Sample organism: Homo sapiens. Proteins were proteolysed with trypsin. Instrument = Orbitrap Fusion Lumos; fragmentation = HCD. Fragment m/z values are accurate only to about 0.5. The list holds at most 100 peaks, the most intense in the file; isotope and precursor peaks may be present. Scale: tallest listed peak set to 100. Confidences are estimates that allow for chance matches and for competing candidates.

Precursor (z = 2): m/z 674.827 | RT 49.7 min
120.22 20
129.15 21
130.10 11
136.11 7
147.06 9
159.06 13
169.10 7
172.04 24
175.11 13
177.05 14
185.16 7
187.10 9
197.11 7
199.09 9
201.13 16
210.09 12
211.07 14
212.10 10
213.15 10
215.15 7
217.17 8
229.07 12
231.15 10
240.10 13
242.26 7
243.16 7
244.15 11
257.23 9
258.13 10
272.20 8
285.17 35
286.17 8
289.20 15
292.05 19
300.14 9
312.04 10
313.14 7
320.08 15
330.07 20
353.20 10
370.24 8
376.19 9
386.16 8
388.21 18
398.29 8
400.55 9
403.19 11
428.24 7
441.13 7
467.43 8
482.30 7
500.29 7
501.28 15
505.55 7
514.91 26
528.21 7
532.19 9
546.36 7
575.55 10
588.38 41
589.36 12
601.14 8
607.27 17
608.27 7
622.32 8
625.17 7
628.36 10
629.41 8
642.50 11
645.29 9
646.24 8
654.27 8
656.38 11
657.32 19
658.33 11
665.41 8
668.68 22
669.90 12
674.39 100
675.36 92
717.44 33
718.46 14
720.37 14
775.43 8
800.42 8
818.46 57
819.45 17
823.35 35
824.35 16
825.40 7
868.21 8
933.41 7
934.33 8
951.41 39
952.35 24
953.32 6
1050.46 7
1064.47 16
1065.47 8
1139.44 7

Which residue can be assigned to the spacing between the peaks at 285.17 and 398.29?
Delta = 113.12; match: leucine or isoleucine (L/I) (residue mass 113.08).

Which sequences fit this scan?
GNLLQCICTGNGR - 99%

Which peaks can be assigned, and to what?
175.11 [y1+]; 403.19 [y4+]; 607.27 [y6+]; 720.37 [y7+]; 823.35 [y8+]; 951.41 [y9+]; 1064.47 [y10+]; 172.04 [b2+]; 285.17 [b3+]; 398.29 [b4+]; 215.15 [y2-NH3+]; 386.16 [y4-NH3+]; 933.41 [y9-H2O+]; 257.23 [a3+]; 370.24 [a4+]; 608.27 [y6+ 13C]; 824.35 [y8+ 13C]; 952.35 [y9+ 13C]; 1065.47 [y10+ 13C]

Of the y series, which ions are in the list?
y1, y4, y6, y7, y8, y9 and y10.

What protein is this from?
Fibronectin (FN1, P02751), residues 253 to 265.

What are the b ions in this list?
b2, b3 and b4.